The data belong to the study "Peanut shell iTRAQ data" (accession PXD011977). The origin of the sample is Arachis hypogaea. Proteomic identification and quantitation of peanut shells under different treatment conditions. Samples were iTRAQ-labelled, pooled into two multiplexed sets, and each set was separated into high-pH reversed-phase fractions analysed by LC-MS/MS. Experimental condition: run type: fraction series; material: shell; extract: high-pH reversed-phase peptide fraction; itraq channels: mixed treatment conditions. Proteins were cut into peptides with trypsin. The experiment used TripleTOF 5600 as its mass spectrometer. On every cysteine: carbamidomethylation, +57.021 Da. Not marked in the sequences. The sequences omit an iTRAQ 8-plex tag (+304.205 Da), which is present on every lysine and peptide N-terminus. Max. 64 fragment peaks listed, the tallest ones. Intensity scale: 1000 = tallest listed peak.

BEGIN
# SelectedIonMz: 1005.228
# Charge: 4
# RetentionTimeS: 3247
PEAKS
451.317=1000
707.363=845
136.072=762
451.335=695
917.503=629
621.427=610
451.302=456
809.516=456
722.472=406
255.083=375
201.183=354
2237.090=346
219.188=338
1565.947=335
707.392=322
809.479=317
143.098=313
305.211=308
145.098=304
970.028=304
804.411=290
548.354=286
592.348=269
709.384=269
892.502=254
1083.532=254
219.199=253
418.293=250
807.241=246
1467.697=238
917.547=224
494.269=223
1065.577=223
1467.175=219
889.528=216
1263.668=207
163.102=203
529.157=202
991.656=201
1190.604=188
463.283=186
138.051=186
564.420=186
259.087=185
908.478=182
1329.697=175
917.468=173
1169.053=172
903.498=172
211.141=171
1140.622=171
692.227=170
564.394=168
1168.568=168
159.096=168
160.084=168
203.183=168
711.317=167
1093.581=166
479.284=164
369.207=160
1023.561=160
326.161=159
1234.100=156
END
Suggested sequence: GMVDPLFQAPMDTGTHYAVMSSYEYLSTGLK (0.99)
Modifications: only the fixed ones | Elemental formula: C166[13C]14H277N41[15N]2O54S3 | Calculated monoisotopic mass: 4016.9824 Da | Matched intensity: 35% | Cleavages seen: 15 of 30 | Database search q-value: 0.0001 | Neutral mass: 4016.883 Da | Residues the ladder does not order: G1-V3, F7-A9, P10-Y17, S21-E24, Y25-L26
What each peak is: {"y1": 451.32, "y2": 564.39, "y3": 621.43, "y4": 722.47, "y5": 809.52, "b3": 592.35, "b4": 707.36, "b5": 804.41, "b6": 917.50, "b9": 1263.67, "b17²⁺": 1083.53, "b18": 2237.09, "b19²⁺": 1168.57, "b20²⁺": 1234.10, "b24²⁺": 1467.18, "intact tag": 305.21}